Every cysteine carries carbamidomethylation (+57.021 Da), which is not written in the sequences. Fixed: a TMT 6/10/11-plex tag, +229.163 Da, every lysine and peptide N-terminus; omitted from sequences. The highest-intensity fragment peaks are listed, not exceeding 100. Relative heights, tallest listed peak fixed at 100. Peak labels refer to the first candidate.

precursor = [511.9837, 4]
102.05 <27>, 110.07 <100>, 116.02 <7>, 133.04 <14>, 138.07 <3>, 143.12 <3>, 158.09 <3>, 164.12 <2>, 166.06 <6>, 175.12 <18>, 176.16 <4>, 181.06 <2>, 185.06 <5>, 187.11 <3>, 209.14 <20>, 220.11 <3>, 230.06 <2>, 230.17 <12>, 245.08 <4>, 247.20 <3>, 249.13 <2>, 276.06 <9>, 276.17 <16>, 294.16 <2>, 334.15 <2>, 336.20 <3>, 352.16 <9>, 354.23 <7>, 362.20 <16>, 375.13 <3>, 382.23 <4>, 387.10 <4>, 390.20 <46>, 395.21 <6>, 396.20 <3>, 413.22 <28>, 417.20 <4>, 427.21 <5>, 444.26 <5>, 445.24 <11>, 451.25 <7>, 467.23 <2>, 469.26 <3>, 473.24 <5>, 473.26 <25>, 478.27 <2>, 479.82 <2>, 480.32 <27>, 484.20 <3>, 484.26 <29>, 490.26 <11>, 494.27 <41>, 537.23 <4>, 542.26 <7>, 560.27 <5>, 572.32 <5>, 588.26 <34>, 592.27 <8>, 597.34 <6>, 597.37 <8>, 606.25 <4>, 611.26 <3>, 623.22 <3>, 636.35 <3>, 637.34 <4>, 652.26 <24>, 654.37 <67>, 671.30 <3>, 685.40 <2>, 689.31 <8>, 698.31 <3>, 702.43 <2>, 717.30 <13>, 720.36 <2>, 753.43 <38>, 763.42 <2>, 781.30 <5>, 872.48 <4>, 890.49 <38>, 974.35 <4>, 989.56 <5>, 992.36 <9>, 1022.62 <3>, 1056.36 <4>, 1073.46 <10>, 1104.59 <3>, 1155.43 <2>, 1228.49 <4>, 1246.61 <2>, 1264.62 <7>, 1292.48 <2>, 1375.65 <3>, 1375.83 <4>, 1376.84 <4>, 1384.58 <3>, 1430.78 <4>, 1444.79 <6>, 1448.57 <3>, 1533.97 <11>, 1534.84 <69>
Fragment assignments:
immonium E	102.05
immonium H	110.07
immonium C(cam)	133.04
y1-NH3	158.09
y1	175.12
whole tag	230.17
int(DE)	245.08
int(CD)	276.06
y2	276.17
int(HVG)	294.16
int(VHV)	336.20
int(DVH)	352.16
a1	362.20
int(CDV)	375.13
b1	390.20
y3-H2O	395.21
y3-NH3	396.20
y3	413.22
y4-NH3	467.23
b2-CH4SO	473.24
y4	484.26
b2	537.23
b3-CH4SO	588.26
y5	597.34
y6-H2O	636.35
y6-NH3	637.34
b3	652.26
y6	654.37
b4-CH4SO	717.30
y7	753.43
b4	781.30
y8-H2O	872.48
y8	890.49
y9	989.56
b6-CH4SO	992.36
b6	1056.36
y10	1104.59
b7	1155.43
b8-CH4SO	1228.49
y11-H2O	1246.61
y11	1264.62
b8	1292.48
y12-H2O	1375.65
b10-CH4SO	1384.58
b10	1448.57
Match: CM(ox)DECDVHVGIAHTR, 0.99
Intensity explained: 61%; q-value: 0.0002; Source protein: glutamine--fructose-6-phosphate transaminase (isomerizing) (NEMVEDRAFT_v1g175439, A7SXV0); Protein positions: 73-87; Species: Nematostella vectensis; Measured neutral mass: 2043.906 Da

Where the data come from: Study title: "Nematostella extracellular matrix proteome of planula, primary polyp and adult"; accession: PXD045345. Species of origin: Nematostella vectensis. Conditions of this sample: material: decellularized mesoglea (extracellular matrix). The sample was digested using trypsin. Data were collected on Q Exactive.